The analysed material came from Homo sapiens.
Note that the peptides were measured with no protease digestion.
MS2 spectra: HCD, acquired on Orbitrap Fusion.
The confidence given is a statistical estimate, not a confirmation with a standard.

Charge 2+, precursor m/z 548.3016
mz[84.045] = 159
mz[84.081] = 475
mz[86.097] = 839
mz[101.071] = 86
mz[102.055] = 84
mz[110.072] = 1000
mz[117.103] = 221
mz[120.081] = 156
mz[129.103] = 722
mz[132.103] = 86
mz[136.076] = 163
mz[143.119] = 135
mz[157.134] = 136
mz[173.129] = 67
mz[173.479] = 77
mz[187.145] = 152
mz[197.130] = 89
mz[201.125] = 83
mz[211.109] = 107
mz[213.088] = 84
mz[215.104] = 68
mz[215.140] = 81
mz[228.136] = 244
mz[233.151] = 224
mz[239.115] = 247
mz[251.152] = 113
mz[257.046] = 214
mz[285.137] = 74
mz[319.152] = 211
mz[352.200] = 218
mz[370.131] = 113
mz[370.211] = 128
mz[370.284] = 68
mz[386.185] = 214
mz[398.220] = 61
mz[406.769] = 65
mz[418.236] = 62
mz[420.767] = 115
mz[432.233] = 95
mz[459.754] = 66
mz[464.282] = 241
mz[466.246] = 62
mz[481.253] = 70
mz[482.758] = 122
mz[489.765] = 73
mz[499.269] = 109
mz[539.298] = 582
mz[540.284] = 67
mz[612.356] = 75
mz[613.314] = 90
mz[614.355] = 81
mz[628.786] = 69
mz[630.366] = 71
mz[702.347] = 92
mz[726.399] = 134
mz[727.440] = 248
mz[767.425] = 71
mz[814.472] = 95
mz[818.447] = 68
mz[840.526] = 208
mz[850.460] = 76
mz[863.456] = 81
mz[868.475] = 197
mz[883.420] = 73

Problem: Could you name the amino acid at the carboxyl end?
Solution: Residue: leucine or isoleucine (L/I).

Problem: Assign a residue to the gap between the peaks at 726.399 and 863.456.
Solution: Observed 137.057, residue mass 137.059, matched to histidine (H).

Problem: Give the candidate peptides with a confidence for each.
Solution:
#1 VQTHFIHTL, 0.99

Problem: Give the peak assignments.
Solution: 110.072: immonium H, 86.097: immonium L/I, 539.298: p-H2O²⁺, 239.115: int TH, 228.136: b2, 233.151: y2, 352.200: y3-H2O, 386.185: int THF, 868.475: y7, 84.045: immonium Q-NH3, 120.081: immonium F, 726.399: b6, 370.211: y3, 482.758: b8²⁺, 251.152: int IH, 499.269: int THFI, 211.109: b2-NH3, 432.233: b7²⁺, 613.314: b5, 132.103: y1, 101.071: immonium Q, 215.140: y2-H2O, 863.456: b7, 850.460: y7-H2O, 612.356: y5-H2O, 285.137: int HF, 489.765: y8-H2O²⁺, 630.366: y5, 767.425: y6, 466.246: b4, 398.220: int HFI

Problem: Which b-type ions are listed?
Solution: b2, b4, b5, b6, b7 and b8.

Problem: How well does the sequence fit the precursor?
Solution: Computed m/z 548.3009, giving +1.2 ppm error.

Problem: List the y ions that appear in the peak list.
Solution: y1, y2, y3, y5, y6 and y7.

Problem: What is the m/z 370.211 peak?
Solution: The m/z 370.211 peak is y3, meaning the last 3 residues (HTL), charge 1+.